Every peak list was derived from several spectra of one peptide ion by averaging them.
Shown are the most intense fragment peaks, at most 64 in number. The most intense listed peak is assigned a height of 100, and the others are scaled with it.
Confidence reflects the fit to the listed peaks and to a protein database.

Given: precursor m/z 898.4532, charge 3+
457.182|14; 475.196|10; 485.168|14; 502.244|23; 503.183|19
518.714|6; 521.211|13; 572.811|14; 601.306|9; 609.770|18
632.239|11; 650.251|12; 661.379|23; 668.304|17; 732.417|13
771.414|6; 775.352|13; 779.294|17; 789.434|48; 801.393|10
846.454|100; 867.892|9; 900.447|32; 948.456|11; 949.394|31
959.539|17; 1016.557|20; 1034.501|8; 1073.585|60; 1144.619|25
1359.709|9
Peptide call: EC(+57.02)GGVFEGISSLVDVAGGLGGATQTIAK
Certainty: 90%
Also possible: none
Molecular formula: C115H189N31O41S
Monoisotopic mass: 2692.3378 Da
Explained intensity: 69%
Bonds covered: 12 of 27
Order not shown by the fragments: E1-V5, G8-I9, S10-V15, T23-K28
Peak identities:
ion	m/z
a_5	475.196
b_5-H2O	485.168
b_5	503.183
y_13^2	572.811
b_6-H2O	632.239
b_6	650.251
y_6	661.379
y_7	732.417
b_7	779.294
y_8	789.434
y_9	846.454
b_9	949.394
y_10	959.539
y_11	1016.557
y_12	1073.585
y_13	1144.619

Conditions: Species: Zea mays. Fragmentation: CID.